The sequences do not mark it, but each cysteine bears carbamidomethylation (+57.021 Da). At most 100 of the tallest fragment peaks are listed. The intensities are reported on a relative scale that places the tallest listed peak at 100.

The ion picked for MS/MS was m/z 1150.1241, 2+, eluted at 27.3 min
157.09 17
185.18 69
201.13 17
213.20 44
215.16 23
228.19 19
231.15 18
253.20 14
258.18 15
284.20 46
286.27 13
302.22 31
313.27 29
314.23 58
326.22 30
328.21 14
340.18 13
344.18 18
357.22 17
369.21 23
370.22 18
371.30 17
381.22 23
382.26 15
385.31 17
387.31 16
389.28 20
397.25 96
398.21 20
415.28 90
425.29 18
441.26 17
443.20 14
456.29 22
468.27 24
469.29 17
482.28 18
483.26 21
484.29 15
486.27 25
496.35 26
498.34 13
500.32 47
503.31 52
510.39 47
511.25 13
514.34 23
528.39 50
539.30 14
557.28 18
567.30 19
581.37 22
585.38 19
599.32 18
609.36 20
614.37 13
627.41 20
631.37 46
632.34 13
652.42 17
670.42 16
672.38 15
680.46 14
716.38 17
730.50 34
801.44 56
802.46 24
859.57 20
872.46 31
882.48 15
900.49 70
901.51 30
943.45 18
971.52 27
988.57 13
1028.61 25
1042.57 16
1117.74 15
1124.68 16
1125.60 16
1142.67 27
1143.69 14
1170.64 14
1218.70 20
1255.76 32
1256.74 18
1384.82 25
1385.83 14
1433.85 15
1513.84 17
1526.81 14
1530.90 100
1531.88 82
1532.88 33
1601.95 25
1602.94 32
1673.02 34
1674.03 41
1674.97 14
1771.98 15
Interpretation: LAETLVAAPSKTEEEVKNLEK [0.99]
Modifications: none
Molecular formula: C100H171N25O36
Intensity explained: 49%
Bond coverage: 16 of 20
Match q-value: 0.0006
From protein: Uncharacterized protein (CHLRE_12g494750v5, A8JDN4)
Protein positions: 84-104
Peaks accounted for: 389.28: y3; 503.31: y4; 631.37: y5; 730.50: y6; 859.57: y7; 988.57: y8; 1117.74: y9; 1218.70: y10; 1433.85: y12; 1530.90: y13; 1601.95: y14; 801.44: y14^2; 1673.02: y15; 1771.98: y16; 185.18: b2; 314.23: b3; 415.28: b4; 528.39: b5; 627.41: b6; 258.18: y2-18; 486.27: y4-17; 614.37: y5-17; 971.52: y8-17; 1513.84: y13-17; 397.25: b4-18; 510.39: b5-18; 609.36: b6-18; 680.46: b7-18; 286.27: a3; 387.31: a4; 500.32: a5; 670.42: a7; 398.21: b4-18 iso1; 511.25: b5-18 iso1; 632.34: y5 iso1; 1531.88: y13 iso1; 1674.03: y15 iso1

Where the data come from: The sample under study is from Chlamydomonas reinhardtii. Conditions of this sample: material: cells; genotype: expressing Venus-3xFLAG-tagged chloroplast protein; treatment: anti-FLAG affinity purification; medium: TP medium, air bubbling, 150 umol photons m-2 s-1 light; extract: FLAG pull-down eluate, in-gel tryptic digest. Proteolysis: trypsin. The mass spectrometer used for acquisition was Orbitrap Fusion Lumos. Low-resolution MS/MS; allow 0.5 m/z on fragment masses.